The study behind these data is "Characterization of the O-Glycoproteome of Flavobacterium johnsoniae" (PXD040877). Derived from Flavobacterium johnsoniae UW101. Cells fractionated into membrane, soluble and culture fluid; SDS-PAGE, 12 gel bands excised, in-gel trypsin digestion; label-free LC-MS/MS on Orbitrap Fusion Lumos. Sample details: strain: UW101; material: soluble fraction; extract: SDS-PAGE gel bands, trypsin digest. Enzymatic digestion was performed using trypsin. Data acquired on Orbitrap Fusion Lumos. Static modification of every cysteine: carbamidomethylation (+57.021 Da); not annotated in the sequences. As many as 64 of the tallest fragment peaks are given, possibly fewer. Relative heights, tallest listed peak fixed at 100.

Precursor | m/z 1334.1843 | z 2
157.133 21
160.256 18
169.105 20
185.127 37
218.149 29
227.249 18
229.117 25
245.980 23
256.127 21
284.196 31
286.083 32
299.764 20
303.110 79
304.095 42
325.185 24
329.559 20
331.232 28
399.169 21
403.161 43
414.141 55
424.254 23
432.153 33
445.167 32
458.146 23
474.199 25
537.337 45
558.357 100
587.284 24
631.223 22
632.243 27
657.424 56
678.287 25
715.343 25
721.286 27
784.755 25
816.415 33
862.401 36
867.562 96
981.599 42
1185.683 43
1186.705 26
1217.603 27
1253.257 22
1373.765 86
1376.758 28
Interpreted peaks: nothing assigned
Peptide call: unidentified
Precursor neutral mass: 2666.354 Da